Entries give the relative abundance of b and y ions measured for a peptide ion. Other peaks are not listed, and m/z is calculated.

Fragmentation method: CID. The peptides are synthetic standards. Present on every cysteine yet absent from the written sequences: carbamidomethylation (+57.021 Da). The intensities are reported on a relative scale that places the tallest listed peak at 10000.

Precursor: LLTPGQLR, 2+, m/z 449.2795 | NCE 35
175.119=64 y1
227.175=4246 b2
237.145=10 y4^2+
285.672=548 y5^2+
288.203=101 y2
328.223=5845 b3
336.195=6646 y6^2+
392.737=129 y7^2+
416.262=73 y3
425.276=47 b4
473.283=340 y4
482.297=19 b5
570.336=9883 y5
610.356=68 b6
671.383=10000 y6
723.440=58 b7
784.468=96 y7

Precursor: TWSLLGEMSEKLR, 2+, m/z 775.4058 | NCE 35
288.134=1362 b2
288.203=1362 y2
375.166=393 b3
382.210=78 y6^2+
416.298=831 y3
446.731=72 y7^2+
475.242=251 y8^2+
488.250=571 b4
531.784=453 y9^2+
545.341=807 y4
588.326=702 y10^2+
601.334=546 b5
631.808=2646 b11^2+
631.842=2646 y11^2+
632.373=3132 y5
658.356=152 b6
688.350=315 b12^2+
724.882=649 y12^2+
763.413=2510 y6
787.398=144 b7
892.456=1451 y7
918.439=103 b8
949.477=10000 y8
1005.471=103 b9
1062.561=4023 y9
1134.514=172 b10
1175.645=1011 y10
1262.609=2218 b11
1262.677=2218 y11
1375.693=591 b12

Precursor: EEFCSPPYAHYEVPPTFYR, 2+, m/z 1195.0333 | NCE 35
338.182=34 y2
406.161=25 b3
485.251=154 y3
566.192=93 b4
586.293=98 y9^2+
586.298=98 y4
653.224=82 b5
683.351=273 y5
690.341=38 y11^2+
691.280=10 b11^2+
750.276=32 b6
755.801=30 b12^2+
771.872=10 y12^2+
780.404=10000 y6
805.335=84 b13^2+
820.399=147 y13^2+
847.329=32 b7
868.925=3916 y14^2+
879.472=1305 y7
902.388=49 b15^2+
912.441=574 y15^2+
952.912=51 b16^2+
992.457=319 y16^2+
1008.515=946 y8
1010.392=242 b8
1026.446=42 b17^2+
1065.991=1119 y17^2+
1081.430=499 b9
1130.512=799 y18^2+
1171.578=1481 y9
1218.488=533 b10
1308.637=2026 y10
1379.674=830 y11
1381.552=446 b11
1510.594=1273 b12
1542.738=189 y12
1609.663=5728 b13
1639.790=591 y13
1706.716=105 b14
1736.843=1093 y14
1823.875=193 y15
1904.816=44 b16
1983.906=34 y16

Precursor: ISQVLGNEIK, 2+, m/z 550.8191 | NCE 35
201.123=522 b2
260.197=999 y2
280.656=70 y5^2+
329.182=1104 b3
337.198=445 y6^2+
389.239=518 y3
428.250=4238 b4
450.761=3774 y8^2+
494.277=2172 y9^2+
503.282=1000 y4
541.334=10000 b5
560.304=8882 y5
598.356=426 b6
673.388=7544 y6
712.399=248 b7
772.456=5459 y7
841.441=630 b8
900.515=1833 y8
954.525=1382 b9
987.547=1242 y9

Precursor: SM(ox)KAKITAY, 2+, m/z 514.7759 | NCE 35
182.081=3625 y1
235.075=2153 b2
253.118=3132 y2
298.176=31 y5^2+
333.695=40 y6^2+
338.197=280 b6^2+
354.166=673 y3
363.170=806 b3
388.720=1283 b7^2+
397.742=1384 y7^2+
424.239=10000 b8^2+
434.207=1288 b4
467.250=640 y4
471.260=1029 y8^2+
562.302=962 b5
595.345=1761 y5
666.382=4221 y6
675.386=2185 b6
776.433=3230 b7
794.477=5742 y7
847.471=2852 b8
941.512=12 y8

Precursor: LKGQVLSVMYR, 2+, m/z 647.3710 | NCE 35
242.186=769 b2
299.208=118 b3
320.213=3 b6^2+
328.165=6 y5^2+
338.182=340 y2
384.707=17 y6^2+
413.263=209 b8^2+
427.266=258 b4
434.241=22 y7^2+
469.223=875 y3
498.271=260 y8^2+
526.335=1127 b5
560.315=45 b10^2+
568.291=742 y4
590.829=3513 y10^2+
639.419=2399 b6
655.323=2585 y5
726.451=342 b7
768.407=4617 y6
825.519=573 b8
867.476=2700 y7
956.560=374 b9
995.534=999 y8
1052.556=10000 y9
1119.623=334 b10
1180.651=17 y10

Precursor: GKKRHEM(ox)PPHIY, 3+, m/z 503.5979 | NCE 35
182.081=677 y1
186.124=173 b2
265.142=38 y4^2+
295.165=1139 y2
304.193=94 b5^2+
314.219=292 b3
368.714=250 b6^2+
387.186=81 y6^2+
432.224=1129 y3
442.232=315 b7^2+
451.707=2620 y7^2+
470.320=439 b4
520.237=152 y8^2+
529.277=163 y4
539.285=603 b9^2+
598.287=276 y9^2+
607.379=427 b5
607.814=10000 b10^2+
626.330=572 y5
662.335=1930 y10^2+
664.356=2363 b11^2+
726.382=47 y11^2+
736.421=19 b6
773.365=36 y6
883.457=44 b7
902.408=48 y7
1039.467=12 y8
1077.562=10 b9

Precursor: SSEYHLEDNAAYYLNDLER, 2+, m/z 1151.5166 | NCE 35
417.246=1078 y3
467.177=203 b4
532.273=1709 y4
538.220=225 b9^2+
604.236=3652 b5
609.257=1210 b11^2+
614.304=383 y10^2+
646.315=5166 y5
671.325=1094 y11^2+
717.320=5698 b6
759.400=4985 y6
772.320=753 b13^2+
793.360=974 y13^2+
846.363=6426 b7
849.902=314 y14^2+
885.884=838 b15^2+
918.432=3330 y15^2+
922.463=10000 y7
943.397=460 b16^2+
961.390=6704 b8
1064.461=815 b18^2+
1064.484=815 y17^2+
1075.433=2664 b9
1085.526=7666 y8
1156.563=1085 y9
1217.507=4500 b11
1227.600=2771 y10
1341.643=6294 y11
1380.570=4207 b12
1456.670=4800 y12
1543.634=1979 b13
1585.713=6904 y13
1656.718=2015 b14
1698.797=5840 y14
1770.761=260 b15
1835.856=1044 y15
1885.787=1043 b16
1998.872=488 b17
1998.919=488 y16

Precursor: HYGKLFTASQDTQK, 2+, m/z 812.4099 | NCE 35
275.171=310 y2
301.130=5308 b2
358.151=307 b3
376.219=2681 y3
389.190=52 y7^2+
424.227=70 b7^2+
486.246=1785 b4
491.246=1248 y4
503.261=77 b9^2+
513.249=106 y9^2+
567.291=323 b10^2+
599.330=1525 b5
619.305=413 y5
624.804=634 b11^2+
633.838=456 y11^2+
662.349=781 y12^2+
675.328=378 b12^2+
706.337=3877 y6
739.357=2717 b13^2+
743.880=4897 y13^2+
746.398=4500 b6
777.374=4019 y7
847.446=1649 b7
878.421=5425 y8
918.483=2537 b8
1005.515=922 b9
1025.490=7622 y9
1133.574=935 b10
1138.574=6948 y10
1248.601=4194 b11
1266.669=1320 y11
1323.690=10000 y12
1349.648=906 b12
1477.707=181 b13
1486.754=750 y13

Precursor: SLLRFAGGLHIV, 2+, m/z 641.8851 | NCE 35
201.123=11 b2
231.170=56 y2
298.182=7 y6^2+
314.207=20 b3
368.229=263 y3
373.221=4 b7^2+
407.235=5 y8^2+
458.274=41 b9^2+
470.309=121 b4
481.313=36 y4
485.285=46 y9^2+
526.804=10000 b10^2+
538.335=69 y5
541.827=113 y10^2+
583.346=5308 b11^2+
595.356=144 y6
598.369=47 y11^2+
617.377=61 b5
666.393=44 y7
688.414=207 b6
745.436=119 b7
802.457=139 b8
813.462=82 y8
915.541=2260 b9
969.563=26 y9
1052.600=471 b10
1082.647=40 y10
1165.684=7 b11

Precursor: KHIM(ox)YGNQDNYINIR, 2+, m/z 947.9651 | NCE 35
266.161=46 b2
288.203=85 y2
379.245=411 b3
402.246=579 y3
454.235=11 y7^2+
515.330=522 y4
518.265=30 y8^2+
526.281=177 b4
552.251=34 b9^2+
575.286=40 y9^2+
603.797=41 y10^2+
609.272=51 b10^2+
678.393=460 y5
685.328=109 y11^2+
689.344=394 b5
746.365=136 b6
747.346=109 b12^2+
792.436=3850 y6
804.367=131 b13^2+
815.388=208 y13^2+
860.408=323 b7
883.918=10000 y14^2+
907.463=3623 y7
988.467=197 b8
1035.522=497 y8
1103.494=1808 b9
1149.565=629 y9
1206.586=1697 y10
1217.537=156 b10
1369.650=1595 y11
1380.600=296 b11
1493.684=308 b12
1516.685=1160 y12
1607.727=83 b13
1629.769=804 y13
1720.811=208 b14
1766.828=52 y14

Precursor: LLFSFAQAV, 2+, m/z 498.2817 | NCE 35
189.123=3296 y2
227.175=1702 b2
317.182=3826 y3
374.244=2954 b3
388.219=8901 y4
461.276=3896 b4
535.287=2429 y5
608.344=7529 b5
622.320=3137 y6
679.381=5796 b6
769.388=1848 y7
807.440=8242 b7
878.477=10000 b8
882.472=41 y8

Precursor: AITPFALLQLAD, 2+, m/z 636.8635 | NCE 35
185.128=97 b2
205.082=173 y2
286.176=820 b3
318.166=759 y3
446.225=2522 y4
530.297=1487 b5
559.309=9932 y5
601.334=3777 b6
672.393=3599 y6
714.419=10000 b7
743.430=1147 y7
827.503=2915 b8
955.561=1508 b9
987.551=2257 y9
1068.645=988 b10
1139.682=323 b11

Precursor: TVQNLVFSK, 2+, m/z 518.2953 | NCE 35
147.113=18 y1
201.123=1908 b2
234.145=568 y2
297.186=4 y5^2+
329.182=493 b3
354.208=8 y6^2+
381.213=2520 y3
418.237=3467 y7^2+
443.225=190 b4
467.771=265 y8^2+
480.282=1489 y4
556.309=734 b5
593.366=412 y5
655.377=999 b6
707.409=2045 y6
802.446=340 b7
835.467=10000 y7
889.478=172 b8
934.536=45 y8